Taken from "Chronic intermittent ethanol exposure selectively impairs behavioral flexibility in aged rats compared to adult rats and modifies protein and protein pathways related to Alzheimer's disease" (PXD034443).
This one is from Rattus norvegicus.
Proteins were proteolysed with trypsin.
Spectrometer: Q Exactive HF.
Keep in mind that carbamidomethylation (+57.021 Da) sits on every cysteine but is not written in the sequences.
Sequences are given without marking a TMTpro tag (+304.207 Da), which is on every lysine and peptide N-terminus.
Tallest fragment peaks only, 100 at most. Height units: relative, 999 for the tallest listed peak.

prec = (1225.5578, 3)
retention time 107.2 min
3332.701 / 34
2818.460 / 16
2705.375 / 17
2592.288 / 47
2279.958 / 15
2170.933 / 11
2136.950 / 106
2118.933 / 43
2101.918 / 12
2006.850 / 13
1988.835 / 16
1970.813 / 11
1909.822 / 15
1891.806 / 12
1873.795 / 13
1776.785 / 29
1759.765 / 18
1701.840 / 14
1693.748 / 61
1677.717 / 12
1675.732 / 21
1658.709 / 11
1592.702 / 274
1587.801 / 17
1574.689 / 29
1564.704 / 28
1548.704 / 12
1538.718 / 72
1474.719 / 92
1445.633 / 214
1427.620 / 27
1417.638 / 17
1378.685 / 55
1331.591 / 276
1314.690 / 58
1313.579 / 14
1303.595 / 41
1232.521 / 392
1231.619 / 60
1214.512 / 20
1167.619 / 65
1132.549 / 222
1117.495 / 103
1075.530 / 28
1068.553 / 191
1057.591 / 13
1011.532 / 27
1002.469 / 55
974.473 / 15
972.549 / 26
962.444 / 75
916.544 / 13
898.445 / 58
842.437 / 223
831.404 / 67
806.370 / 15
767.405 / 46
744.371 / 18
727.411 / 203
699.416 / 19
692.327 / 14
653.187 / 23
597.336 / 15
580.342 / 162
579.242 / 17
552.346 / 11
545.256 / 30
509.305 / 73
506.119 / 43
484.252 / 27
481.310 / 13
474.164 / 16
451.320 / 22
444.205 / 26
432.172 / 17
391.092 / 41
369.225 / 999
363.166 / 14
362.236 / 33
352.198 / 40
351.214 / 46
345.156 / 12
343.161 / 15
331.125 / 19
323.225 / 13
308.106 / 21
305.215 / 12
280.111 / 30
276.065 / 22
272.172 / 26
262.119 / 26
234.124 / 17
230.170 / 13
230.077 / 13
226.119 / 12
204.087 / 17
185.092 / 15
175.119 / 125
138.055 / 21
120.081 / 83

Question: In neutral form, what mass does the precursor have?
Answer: M = (m/z − 1.00728) × 3 = 3673.652 Da.

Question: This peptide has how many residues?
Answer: Its length is 29 residues.

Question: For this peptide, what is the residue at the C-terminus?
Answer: Arginine, symbol R.

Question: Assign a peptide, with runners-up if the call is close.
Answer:
#1 GFAFDCDDVNFTTDNLCFVGLMSM[Oxidation]IDPPR (prob. 99%)

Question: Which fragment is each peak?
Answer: 175.119 [y1] | 272.172 [y2] | 369.225 [y3] | 484.252 [y4] | 597.336 [y5] | 744.371 [y6] | 831.404 [y7] | 962.444 [y8] | 1075.530 [y9] | 1132.549 [y10] | 1231.619 [y11] | 1378.685 [y12] | 1538.718 [y13] | 362.236 [b1] | 509.305 [b2] | 580.342 [b3] | 727.411 [b4] | 842.437 [b5] | 1002.469 [b6] | 1117.495 [b7] | 1232.521 [b8] | 1331.591 [b9] | 1445.633 [b10] | 1592.702 [b11] | 1693.748 [b12] | 1909.822 [b14] | 2136.950 [b16] | 351.214 [y3-H2O] | 352.198 [y3-NH3] | 767.405 [y7-CH4SO] | 898.445 [y8-CH4SO] | 1011.532 [y9-CH4SO] | 1068.553 [y10-CH4SO] | 1167.619 [y11-CH4SO] | 1314.690 [y12-CH4SO] | 1474.719 [y13-CH4SO] | 1587.801 [y14-CH4SO] | 1701.840 [y15-CH4SO] | 1214.512 [b8-H2O] | 1313.579 [b9-H2O] | 1427.620 [b10-H2O] | 1574.689 [b11-H2O] | 1675.732 [b12-H2O] | 1776.785 [b13-H2O] | 1891.806 [b14-H2O] | 2006.850 [b15-NH3] | 2118.933 [b16-H2O] | 2279.958 [b17-NH3] | 481.310 [a2] | 552.346 [a3] | 699.416 [a4] | 974.473 [a6] | 1303.595 [a9] | 1417.638 [a10] | 1564.704 [a11] | 230.077 [int. DN] | 234.124 [int. NF-CO] | 262.119 [int. NF] | 276.065 [int. DC] | 280.111 [int. CF-CO] | 308.106 [int. CF] | 331.125 [int. TDN] | 343.161 [int. DNL] | 345.156 [int. NFT-H2O] | 363.166 [int. NFT] | 391.092 [int. DCD] | 432.172 [int. TTDN] | 506.119 [int. DCDD] | 120.081 [imm F] | 305.215 [intact tag]

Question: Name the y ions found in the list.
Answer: y1, y2, y3, y4, y5, y6, y7, y8, y9, y10, y11, y12 and y13.

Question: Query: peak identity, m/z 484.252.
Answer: At m/z 484.252: y4, corresponding to the last 4 residues (DPPR), charge 1+.

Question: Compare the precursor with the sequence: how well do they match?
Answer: Calculated m/z 1225.5580 implies an error of -0.2 ppm.

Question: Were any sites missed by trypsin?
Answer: No missed sites.